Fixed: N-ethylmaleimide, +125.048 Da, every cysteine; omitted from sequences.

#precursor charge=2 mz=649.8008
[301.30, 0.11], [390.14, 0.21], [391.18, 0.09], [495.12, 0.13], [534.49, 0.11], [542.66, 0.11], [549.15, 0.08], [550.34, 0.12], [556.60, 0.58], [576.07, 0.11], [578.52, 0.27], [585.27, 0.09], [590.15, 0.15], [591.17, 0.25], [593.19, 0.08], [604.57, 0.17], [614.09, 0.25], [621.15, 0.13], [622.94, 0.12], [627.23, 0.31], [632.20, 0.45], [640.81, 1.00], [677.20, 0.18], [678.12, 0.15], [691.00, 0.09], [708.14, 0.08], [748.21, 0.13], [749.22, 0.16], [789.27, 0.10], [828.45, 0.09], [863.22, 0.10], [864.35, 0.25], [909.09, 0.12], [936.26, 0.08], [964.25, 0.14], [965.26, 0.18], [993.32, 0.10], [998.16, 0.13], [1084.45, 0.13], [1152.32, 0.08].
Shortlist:
#1 DATFDQADFLR [95%]
Molecular formula: C57H83N15O20 | Calculated monoisotopic mass: 1297.5939 Da | Matched intensity: 32% | Bonds covered: 2 of 10 | Observed mass: 1297.587 Da | Cleavage: one end was not made by the enzyme | Order not fixed by the main ion series: D1-A2, T3-Q6, A7-R11
Ion assignments: 550.34 (y4 or b5), 556.60 (y9 2+), 621.15 (y5), 640.81 (parent-H2O 2+), 749.22 (b7 or y6), 864.35 (y7 or b8), 993.32 (b9-H2O or y8-H2O)

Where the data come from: Proteolytic enzyme: trypsin. The fragmentation method was CID, and the measurements were made on Orbitrap Fusion Lumos. Fragment tolerance: 0.5 m/z.